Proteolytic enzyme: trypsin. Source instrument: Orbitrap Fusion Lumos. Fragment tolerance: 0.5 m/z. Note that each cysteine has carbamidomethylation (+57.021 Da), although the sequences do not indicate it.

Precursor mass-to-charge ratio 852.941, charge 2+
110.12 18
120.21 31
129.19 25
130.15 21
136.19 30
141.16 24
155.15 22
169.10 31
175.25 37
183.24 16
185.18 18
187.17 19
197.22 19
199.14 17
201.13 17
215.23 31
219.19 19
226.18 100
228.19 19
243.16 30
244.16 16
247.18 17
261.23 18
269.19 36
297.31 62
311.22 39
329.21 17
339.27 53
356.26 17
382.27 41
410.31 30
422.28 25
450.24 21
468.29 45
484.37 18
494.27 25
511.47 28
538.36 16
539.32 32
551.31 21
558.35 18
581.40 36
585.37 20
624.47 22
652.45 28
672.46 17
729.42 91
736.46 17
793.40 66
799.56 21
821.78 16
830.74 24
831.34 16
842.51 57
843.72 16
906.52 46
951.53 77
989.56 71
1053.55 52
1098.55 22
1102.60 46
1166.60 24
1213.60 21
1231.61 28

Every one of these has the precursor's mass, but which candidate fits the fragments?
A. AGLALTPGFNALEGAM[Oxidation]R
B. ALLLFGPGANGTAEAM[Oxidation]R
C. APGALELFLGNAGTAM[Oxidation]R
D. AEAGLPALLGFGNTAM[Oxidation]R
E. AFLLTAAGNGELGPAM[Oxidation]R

C (APGALELFLGNAGTAM[Oxidation]R). Matched b and y fragment ions: 4 for A, 4 for B, 15 for C, 6 for D and 2 for E.

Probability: 99%
Labelled peaks:
m/z 120.21: immonium F
m/z 141.16: a2+
m/z 169.10: b2+
m/z 175.25: y1+
m/z 226.18: b3+
m/z 269.19: a4+
m/z 297.31: b4+
m/z 382.27: a5+
m/z 410.31: b5+
m/z 494.27: y4+
m/z 539.32: b6+
m/z 551.31: y5+
m/z 624.47: a7+
m/z 652.45: b7+
m/z 736.46: y7+
m/z 793.40: y8+
m/z 799.56: b8+
m/z 906.52: y9+
m/z 1053.55: y10+
m/z 1166.60: y11+